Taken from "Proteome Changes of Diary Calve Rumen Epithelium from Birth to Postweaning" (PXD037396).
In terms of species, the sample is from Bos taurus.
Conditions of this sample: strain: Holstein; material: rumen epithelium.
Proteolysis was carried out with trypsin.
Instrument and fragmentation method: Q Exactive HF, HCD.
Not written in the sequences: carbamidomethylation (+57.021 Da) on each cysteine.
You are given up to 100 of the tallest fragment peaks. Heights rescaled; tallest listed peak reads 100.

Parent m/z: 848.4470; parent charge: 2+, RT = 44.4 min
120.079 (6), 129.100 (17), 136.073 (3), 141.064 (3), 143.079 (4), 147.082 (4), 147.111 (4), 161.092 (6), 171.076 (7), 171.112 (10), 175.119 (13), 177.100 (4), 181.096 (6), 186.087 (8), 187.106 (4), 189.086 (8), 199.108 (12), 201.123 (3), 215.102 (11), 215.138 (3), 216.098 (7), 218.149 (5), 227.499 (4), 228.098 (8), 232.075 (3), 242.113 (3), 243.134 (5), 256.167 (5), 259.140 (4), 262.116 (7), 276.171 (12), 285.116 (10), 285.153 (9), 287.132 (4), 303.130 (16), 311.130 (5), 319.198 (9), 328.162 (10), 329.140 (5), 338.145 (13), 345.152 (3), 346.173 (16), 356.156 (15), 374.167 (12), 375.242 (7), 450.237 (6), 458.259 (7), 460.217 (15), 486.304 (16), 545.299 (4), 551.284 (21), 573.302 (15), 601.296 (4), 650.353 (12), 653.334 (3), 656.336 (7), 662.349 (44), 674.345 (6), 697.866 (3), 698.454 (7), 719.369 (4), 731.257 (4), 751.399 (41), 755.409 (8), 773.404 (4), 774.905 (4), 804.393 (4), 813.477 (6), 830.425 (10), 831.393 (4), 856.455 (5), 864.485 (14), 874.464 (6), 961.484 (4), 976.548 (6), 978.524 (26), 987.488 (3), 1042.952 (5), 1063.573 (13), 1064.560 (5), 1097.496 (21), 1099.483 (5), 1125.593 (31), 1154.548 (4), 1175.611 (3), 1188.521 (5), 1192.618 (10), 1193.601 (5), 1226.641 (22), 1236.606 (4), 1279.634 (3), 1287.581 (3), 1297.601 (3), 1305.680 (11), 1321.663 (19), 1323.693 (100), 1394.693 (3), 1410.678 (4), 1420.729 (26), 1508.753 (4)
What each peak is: Imm-F 120.08; Imm-Y 136.07; y1 175.12; b2-NH3 259.14; b2 276.17; b3 375.24; y4 486.30; y6 698.45; y13²⁺ 774.91; y7 813.48; y8 976.55; y9 1063.57; y10 1192.62; y11 1321.66; y12 1420.73
Plausible peptides:
1. FKVEESYDLVPTLR (99%)
Mods: none
Chemical formula: C78H122N18O24
Calculated monoisotopic mass: 1694.8879 Da
Precursor mass error: -5.0 ppm
Bonds covered: 10 of 13
From protein: Serpin domain-containing protein (LOC519132, A0A3Q1ML33)
Precursor neutral mass: 1694.879 Da
Probably co-isolated: STGGAPTFNITVTMTAK, charge 2, m/z 848.93; its peaks: y1 147.11; b2 189.09; y2 218.15; b4 303.13; y3 319.20; b5 374.17; y4 450.24; y5 551.28; y6 650.35; y7 751.40; y8 864.49; y9 978.52; y10 1125.59; y11 1226.64; y12 1323.69